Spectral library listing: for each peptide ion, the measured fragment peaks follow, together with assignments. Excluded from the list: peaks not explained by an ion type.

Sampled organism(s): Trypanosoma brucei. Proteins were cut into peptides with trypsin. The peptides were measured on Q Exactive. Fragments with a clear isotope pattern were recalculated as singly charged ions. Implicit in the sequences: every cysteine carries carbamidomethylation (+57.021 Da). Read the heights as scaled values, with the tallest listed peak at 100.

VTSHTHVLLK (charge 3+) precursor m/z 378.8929
110.072 100 immonium H
129.103 75 y1-H2O
130.087 37 y1-NH3
147.113 60 y1
173.129 93 a2
201.124 19 b2
211.120 8 int. HT-CO
225.098 21 int. SH
239.114 23 int. HT
260.197 26 y2
326.147 8 int. TSH
338.183 11 int. THV
373.280 11 y3
451.268 38 int. THVL
467.779 16 y8 2+
509.298 9 y9-H2O 2+
609.410 12 y5
635.327 9 a6
663.322 23 b6
710.455 25 y6
829.506 22 y7-H2O
847.520 30 y7
916.546 12 y8-H2O
1035.603 49 y9
Estimated confidence: 0.99

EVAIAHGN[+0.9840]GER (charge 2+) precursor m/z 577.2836
102.056 3 a1
110.072 19 immonium H
143.118 6 int. VA-CO
157.134 8 int. AI-CO
171.113 5 int. VA
175.119 15 y1
181.109 2 int. AH-CO
185.129 7 int. AI
195.089 2 int. HG
201.124 34 a2
209.104 5 int. AH
211.107 5 b2-H2O
229.119 20 b2
256.164 3 int. AIA
266.125 2 int. AHG
282.145 17 b3-H2O
300.156 45 b3
361.184 49 y3
385.248 5 a4
395.231 3 b4-H2O
413.241 6 b4
458.201 2 y4-H2O
459.186 2 y4-NH3
476.211 13 y4
533.233 43 y5
593.337 2 a6
621.334 2 b6
652.287 2 y6-H2O
653.268 2 y6-NH3
670.291 93 y6
741.328 100 y7
854.413 34 y8
925.450 63 y9
1024.521 5 y10
1153.561 31 precursor
Estimated confidence: 0.99

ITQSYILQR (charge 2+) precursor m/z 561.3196
101.072 22 immonium Q
136.076 29 immonium Y
175.119 22 y1
187.144 30 a2
197.129 12 b2-H2O
198.088 4 int. QS-H2O
212.103 5 int. TQ-H2O
215.139 18 b2
216.098 5 int. QS
230.114 16 int. TQ
242.149 3 int. LQ
286.152 5 y2-NH3
303.178 14 y2
317.145 4 int. TQS
325.188 6 b3-H2O
364.189 3 int. SYI
399.235 6 y3-NH3
416.262 34 y3
529.347 33 y4
692.411 36 y5
779.443 100 y6
889.491 46 y7-H2O
890.478 18 y7-NH3
907.502 71 y7
990.536 3 y8-H2O
1008.550 34 y8
Estimated confidence: 0.99

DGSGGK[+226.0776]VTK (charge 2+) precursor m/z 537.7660
129.103 21 y1-H2O
130.086 17 y1-NH3
145.061 22 a2
147.113 39 y1
173.056 36 b2
230.151 8 y2-H2O
232.093 9 a3
242.077 11 b3-H2O
248.161 45 y2
260.088 8 b3
299.099 8 b4-H2O
347.230 31 y3
351.205 2 y4 2+
412.201 4 int. GK[+226.0776]
469.223 23 int. GGK[+226.0776]
480.250 3 y8 2+
528.761 4 precursor-H2O 2+
556.253 4 int. SGGK[+226.0776]
568.294 7 int. GGK[+226.0776]V
701.403 14 y4
710.299 6 b6-H2O
758.422 40 y5
815.444 100 y6
884.464 35 y7-H2O
902.478 57 y7
941.486 11 y8-H2O
Estimated confidence: 0.90